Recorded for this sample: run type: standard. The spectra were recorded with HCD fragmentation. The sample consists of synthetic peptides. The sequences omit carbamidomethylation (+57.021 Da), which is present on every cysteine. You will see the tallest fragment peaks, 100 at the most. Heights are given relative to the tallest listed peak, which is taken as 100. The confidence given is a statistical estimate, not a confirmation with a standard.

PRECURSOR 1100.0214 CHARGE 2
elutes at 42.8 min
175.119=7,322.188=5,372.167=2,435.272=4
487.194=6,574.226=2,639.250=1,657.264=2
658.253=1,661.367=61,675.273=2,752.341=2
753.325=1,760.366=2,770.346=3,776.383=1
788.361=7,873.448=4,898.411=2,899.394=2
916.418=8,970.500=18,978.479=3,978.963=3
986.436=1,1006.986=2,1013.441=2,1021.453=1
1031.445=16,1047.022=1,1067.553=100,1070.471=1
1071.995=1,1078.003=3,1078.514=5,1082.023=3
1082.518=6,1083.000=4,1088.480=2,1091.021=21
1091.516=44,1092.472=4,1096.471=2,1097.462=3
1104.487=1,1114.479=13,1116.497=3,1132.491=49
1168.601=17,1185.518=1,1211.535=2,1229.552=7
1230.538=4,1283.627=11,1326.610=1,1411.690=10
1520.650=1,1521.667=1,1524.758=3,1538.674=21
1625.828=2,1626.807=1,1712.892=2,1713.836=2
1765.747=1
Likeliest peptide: WGQDSTLQDTPPPDPEIFR
Confidence: 0.99
Monoisotopic mass: 2198.0280 Da
Intensity explained: 87%
Backbone bonds with an ion: 16 of 18
Stretches of unproven order: P13-D14, P15-E16
Peak assignments:
y9+: 1067.553
y5+: 661.367
b10+: 1132.491
precursor-NH3++: 1091.516
precursor-H2O++: 1091.021
b14+: 1538.674
y8+: 970.500
y10+: 1168.601
b9+: 1031.445
b10-H2O+: 1114.479
y11+: 1283.627
y12+: 1411.690
b8+: 916.418
b7+: 788.361
y1+: 175.119
b11+: 1229.552
b4+: 487.194
y2+: 322.188
y7+: 873.448
y3+: 435.272
y13+: 1524.758
b7-H2O+: 770.346
y17++: 978.479
b3+: 372.167
b6+: 675.273
b11-H2O+: 1211.535
b6-H2O+: 657.264
b9-H2O+: 1013.441
b5+: 574.226
y18++: 1006.986
b8-NH3+: 899.394
b8-H2O+: 898.411
y14+: 1625.828
a7+: 760.366
b6-NH3+: 658.253